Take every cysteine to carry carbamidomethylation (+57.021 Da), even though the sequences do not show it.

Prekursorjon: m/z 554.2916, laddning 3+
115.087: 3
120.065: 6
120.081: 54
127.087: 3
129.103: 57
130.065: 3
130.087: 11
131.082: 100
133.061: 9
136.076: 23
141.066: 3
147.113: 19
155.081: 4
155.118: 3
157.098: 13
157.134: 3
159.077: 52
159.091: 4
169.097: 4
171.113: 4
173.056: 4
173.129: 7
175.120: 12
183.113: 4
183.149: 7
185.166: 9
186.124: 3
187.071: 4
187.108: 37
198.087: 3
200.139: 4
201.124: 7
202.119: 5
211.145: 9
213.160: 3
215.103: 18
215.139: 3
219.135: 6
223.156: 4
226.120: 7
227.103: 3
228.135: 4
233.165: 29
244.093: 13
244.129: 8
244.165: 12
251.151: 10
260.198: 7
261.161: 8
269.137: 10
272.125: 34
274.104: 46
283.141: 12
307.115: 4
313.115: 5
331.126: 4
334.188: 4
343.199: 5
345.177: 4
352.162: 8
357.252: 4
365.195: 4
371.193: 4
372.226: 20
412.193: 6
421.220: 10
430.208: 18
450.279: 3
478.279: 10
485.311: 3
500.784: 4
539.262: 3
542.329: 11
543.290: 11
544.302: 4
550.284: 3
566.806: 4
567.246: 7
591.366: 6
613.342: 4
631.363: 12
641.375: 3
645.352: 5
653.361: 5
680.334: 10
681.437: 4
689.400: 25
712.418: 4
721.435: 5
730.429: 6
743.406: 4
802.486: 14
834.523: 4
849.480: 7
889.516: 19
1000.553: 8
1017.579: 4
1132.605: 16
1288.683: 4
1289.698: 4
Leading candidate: SADVGVDQSLFD[-18.0106]GKLK
How sure: 85%
Formula: C73H117N19O25; Calculated monoisotopic mass: 1659.8468 Da; Mass error: +3.7 ppm; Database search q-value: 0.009; Neutral mass: 1659.853 Da
Annotation: 131.082 -> a2, 129.103 -> y1-H2O, 120.081 -> immonium F, 159.077 -> b2, 274.104 -> b3, 272.125 -> internal DVG, 689.400 -> y6, 147.113 -> y1, 889.516 -> y8, 430.208 -> internal FD[-18.0106]GK, 1132.605 -> y10, 802.486 -> y7, 283.141 -> internal D[-18.0106]GK, 130.087 -> y1-NH3, 542.329 -> y5, 1000.553 -> y9-NH3, 260.198 -> y2, 313.115 -> internal DQS-H2O, 371.193 -> internal DVGV, 500.784 -> y9-NH3^2, 331.126 -> internal DQS, 1288.683 -> y12, 1017.579 -> y9, 566.806 -> y10^2, 141.066 -> b2-H2O

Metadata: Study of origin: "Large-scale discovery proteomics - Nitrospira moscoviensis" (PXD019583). This one is from Nitrospira moscoviensis. Sample details: strain: M-1; genome: NZ_CP011801.1; material: cells; medium: NOB mineral salts medium with nitrite; setting: membrane bioreactor, steady state; extract: membrane protein fraction (DDM solubilised). The peptides result from digestion with trypsin. MS used: Q Exactive.